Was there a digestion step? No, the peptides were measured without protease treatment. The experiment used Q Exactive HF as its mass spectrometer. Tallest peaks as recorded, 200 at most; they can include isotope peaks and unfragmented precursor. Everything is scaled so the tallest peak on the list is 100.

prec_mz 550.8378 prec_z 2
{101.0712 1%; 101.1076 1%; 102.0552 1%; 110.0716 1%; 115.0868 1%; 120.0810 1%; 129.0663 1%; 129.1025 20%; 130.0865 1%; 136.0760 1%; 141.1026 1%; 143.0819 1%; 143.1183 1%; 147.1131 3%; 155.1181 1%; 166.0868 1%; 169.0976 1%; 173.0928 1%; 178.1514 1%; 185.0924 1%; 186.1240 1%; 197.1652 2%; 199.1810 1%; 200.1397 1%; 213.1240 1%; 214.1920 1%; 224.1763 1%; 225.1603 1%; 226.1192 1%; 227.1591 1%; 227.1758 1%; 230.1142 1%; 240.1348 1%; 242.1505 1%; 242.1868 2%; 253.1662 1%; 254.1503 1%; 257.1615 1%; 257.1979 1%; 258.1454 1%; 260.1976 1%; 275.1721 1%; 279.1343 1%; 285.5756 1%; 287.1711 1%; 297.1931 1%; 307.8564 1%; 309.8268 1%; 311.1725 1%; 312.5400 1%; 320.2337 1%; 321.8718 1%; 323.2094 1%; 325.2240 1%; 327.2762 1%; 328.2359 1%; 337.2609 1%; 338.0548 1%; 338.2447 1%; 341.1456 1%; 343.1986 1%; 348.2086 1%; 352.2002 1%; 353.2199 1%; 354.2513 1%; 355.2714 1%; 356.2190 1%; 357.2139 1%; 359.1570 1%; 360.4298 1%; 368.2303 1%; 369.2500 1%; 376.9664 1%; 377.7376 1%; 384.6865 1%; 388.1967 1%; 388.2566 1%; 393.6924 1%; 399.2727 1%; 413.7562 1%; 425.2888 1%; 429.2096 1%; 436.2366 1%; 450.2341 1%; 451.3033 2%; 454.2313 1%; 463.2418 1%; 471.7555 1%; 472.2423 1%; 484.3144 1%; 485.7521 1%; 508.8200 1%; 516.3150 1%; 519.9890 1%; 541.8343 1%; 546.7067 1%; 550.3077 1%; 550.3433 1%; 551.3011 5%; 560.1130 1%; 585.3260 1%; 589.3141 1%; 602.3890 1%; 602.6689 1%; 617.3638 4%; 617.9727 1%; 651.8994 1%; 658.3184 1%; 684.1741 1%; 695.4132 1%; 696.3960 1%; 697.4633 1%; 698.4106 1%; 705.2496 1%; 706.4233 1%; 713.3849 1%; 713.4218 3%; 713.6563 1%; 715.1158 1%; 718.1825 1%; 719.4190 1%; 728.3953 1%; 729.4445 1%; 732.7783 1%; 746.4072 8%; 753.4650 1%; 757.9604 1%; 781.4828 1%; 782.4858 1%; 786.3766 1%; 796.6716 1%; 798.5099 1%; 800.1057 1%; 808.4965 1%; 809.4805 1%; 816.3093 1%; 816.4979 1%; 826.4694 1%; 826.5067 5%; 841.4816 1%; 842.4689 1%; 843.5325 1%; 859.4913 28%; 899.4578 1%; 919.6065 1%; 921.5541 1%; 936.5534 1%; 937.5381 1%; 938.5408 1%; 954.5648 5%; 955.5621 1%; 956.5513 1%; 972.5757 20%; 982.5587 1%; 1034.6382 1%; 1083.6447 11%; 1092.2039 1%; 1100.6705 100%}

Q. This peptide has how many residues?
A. Peptide length = 9 residues.

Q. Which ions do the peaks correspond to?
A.
  147.11 y1
  260.20 y2
  859.49 y7
  972.58 y8
  242.19 b2
  357.21 b3
  472.24 b4
  585.33 b5
  713.38 b6
  841.48 b7
  954.56 b8
  129.10 y1-H2O
  130.09 y1-NH3
  842.47 y7-NH3
  224.18 b2-H2O
  225.16 b2-NH3
  454.23 b4-H2O
  936.55 b8-H2O
  937.54 b8-NH3
  101.11 a1
  214.19 a2
  541.83 p-H2O(2+)
  1100.67 p
  101.07 imm Q
  938.54 b8-NH3+i
  955.56 b8+i

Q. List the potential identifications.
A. KIDDIQKLK (confidence 95%)